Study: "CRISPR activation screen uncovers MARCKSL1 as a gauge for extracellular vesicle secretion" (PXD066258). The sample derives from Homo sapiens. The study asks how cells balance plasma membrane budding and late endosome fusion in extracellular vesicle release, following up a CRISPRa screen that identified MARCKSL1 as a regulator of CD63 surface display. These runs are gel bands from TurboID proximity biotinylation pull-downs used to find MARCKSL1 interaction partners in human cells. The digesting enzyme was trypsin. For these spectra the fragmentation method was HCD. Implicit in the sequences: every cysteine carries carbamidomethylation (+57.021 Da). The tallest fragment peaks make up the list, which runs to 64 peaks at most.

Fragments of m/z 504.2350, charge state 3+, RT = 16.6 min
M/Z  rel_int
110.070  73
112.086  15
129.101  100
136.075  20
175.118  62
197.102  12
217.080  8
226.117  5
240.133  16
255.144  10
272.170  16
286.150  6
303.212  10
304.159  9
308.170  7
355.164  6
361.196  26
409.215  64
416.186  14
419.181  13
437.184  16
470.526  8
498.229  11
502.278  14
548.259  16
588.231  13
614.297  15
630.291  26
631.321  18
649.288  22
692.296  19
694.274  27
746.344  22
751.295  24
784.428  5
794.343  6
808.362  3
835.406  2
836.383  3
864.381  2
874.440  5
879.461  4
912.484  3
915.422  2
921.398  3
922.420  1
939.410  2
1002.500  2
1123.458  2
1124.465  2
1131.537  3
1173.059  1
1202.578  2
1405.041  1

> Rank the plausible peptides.
1. GRSDYDGIGSRGDR (prob. 99%)

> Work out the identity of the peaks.
112.086 is imm. R-NH3, 136.075 is imm. Y, 175.118 is y1, 197.102 is b2-NH3, 409.215 is y8^2, 416.186 is b4, 498.229 is precursor-H2O^3, 548.259 is y10^2, 630.291 is y6-NH3, 649.288 is y12^2, 694.274 is b6, 751.295 is b7, 836.383 is a8, 864.381 is b8, 915.422 is y9-NH3, 921.398 is b9

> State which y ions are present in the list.
y1, y8, y10 and y12.

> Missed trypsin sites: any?
Missed cleavage count: 2; located after R2 and R11.

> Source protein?
ATP-dependent RNA helicase DDX3X (DDX3X, O00571), residues 100 to 113.

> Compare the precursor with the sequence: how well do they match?
We calculate m/z 504.2380, so the error is -5.9 ppm.